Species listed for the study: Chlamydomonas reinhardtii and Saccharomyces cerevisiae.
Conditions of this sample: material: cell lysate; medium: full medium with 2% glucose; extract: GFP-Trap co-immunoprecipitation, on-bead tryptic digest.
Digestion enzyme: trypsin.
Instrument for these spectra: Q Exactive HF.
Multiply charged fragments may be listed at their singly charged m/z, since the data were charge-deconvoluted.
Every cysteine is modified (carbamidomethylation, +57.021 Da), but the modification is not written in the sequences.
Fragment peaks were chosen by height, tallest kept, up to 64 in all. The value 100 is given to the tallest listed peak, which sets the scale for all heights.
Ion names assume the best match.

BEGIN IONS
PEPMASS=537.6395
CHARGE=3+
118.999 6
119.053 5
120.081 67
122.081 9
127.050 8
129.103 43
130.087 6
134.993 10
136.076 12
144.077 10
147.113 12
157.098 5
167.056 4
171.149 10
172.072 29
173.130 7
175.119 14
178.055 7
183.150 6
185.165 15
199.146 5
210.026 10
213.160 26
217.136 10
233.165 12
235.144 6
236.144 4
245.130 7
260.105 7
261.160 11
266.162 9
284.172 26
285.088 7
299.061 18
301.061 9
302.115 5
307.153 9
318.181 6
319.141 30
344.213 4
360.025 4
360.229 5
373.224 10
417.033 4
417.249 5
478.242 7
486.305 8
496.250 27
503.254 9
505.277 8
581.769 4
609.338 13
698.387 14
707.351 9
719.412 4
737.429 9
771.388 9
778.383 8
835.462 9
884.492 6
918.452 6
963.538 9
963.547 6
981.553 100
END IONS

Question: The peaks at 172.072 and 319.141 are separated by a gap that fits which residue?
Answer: Gap of 147.069 observed, consistent with residue mass 147.068 for phenylalanine (F).

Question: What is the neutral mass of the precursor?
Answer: That works out to 1609.897 Da: (m/z − 1.00728) × 3.

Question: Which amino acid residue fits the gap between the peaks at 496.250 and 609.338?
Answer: The gap amounts to 113.088; the matching residue is leucine or isoleucine (L/I) at residue mass 113.084.

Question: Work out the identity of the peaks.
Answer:
- y1, 147.11
- y2, 284.17
- y4, 496.25
- y5, 609.34
- y6, 737.43
- y7, 884.49
- y8, 981.55
- b2, 172.07
- b3, 319.14
- y1-H2O, 129.10
- y1-NH3, 130.09
- y2-H2O, 266.16
- y4-H2O, 478.24
- y6-H2O, 719.41
- y8-H2O, 963.54
- b3-NH3, 302.12
- a2, 144.08
- internal VV-CO, 171.15
- internal IV-CO, 185.17
- internal VV, 199.15
- internal IV, 213.16
- internal PF-CO, 217.14
- internal FI-CO, 233.17
- internal PF, 245.13
- internal FI, 261.16
- internal GFI, 318.18
- internal FIV, 360.23
- internal PFK, 373.22
- internal GFIV, 417.25
- internal PFKL, 486.31
- internal PFKLPD, 698.39
- imm F, 120.08

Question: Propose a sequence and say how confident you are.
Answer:
1) NGFIVVPFKLPDHK (very high, 99%)

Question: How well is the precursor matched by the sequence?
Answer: m/z (calc) = 537.6400; error = -0.9 ppm.

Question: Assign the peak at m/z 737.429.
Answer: m/z 737.429 = y6; the last 6 residues (KLPDHK), charge 1+.